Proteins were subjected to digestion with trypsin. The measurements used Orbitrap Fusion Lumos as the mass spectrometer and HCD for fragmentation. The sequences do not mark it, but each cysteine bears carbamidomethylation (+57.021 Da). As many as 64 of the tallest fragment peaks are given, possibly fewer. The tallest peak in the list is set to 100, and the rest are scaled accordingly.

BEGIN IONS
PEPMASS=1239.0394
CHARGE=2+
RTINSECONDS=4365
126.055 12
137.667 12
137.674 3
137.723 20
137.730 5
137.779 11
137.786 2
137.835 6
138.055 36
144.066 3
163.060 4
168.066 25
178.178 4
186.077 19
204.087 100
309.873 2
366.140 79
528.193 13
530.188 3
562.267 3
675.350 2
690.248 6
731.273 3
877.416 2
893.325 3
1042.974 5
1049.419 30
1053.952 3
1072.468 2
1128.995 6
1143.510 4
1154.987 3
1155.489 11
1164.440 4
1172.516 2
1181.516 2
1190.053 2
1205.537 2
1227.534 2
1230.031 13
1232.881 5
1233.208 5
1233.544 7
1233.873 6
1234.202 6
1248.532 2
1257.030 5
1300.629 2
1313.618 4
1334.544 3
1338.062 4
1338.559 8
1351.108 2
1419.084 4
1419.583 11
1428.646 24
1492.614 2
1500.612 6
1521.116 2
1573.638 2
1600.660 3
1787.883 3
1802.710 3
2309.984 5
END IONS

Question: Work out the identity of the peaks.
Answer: 530.188: y5, 1049.419: y10, 1164.440: y11 +D, 1334.544: y13 +GI, 1600.660: y15 +EH, 1802.710: y17 +SD, 1072.468: y20++ +EVI, 562.267: b4, 675.350: b5 +I, 877.416: b7 +SD, 1143.510: b9 +EH, 1313.618: b11 +GI, 1428.646: b12 +D, 1042.974: b18++, 1128.995: b20++ +GD, 1172.516: b21++ +S, 1230.031: precursor-H2O++

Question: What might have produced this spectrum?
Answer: FWEVISDEHGIDPTGTYHGDSD (secure)

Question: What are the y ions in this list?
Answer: y5, y10, y11, y13, y15, y17 and y20.